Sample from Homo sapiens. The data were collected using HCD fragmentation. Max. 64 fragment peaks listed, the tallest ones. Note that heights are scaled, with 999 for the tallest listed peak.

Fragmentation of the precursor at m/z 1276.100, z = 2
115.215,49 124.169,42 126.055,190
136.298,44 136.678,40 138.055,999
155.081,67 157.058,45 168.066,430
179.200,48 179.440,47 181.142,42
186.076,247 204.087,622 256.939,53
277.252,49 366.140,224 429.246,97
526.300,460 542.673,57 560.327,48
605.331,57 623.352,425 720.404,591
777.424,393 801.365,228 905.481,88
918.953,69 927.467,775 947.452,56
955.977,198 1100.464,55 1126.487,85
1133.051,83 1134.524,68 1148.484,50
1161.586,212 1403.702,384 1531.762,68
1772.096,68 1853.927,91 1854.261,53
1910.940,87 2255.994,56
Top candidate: DDGPQQGPPQQGGQQQQGPPPPQGK, probability 90%
Mods: none; Formula: C106H163N35O39; Calculated monoisotopic mass: 2550.1847 Da; Explained intensity: 47%; Bonds covered: 10 of 24; Order not shown by the fragments: D1-Q6, P8-Q10, G12-Q16, P22-K25
Assigned peaks:
y4: 429.25
y5 +P: 526.30
y6 +P: 623.35
y7 +P: 720.40
y8 +G: 777.42
y9 +Q: 905.48
y14: 1403.70
y15 +Q: 1531.76
y18 +PPQ: 1853.93
y18^2: 927.47
y19 +G: 1910.94
y19^2: 955.98
y18-NH3^2: 918.95
int. GP: 155.08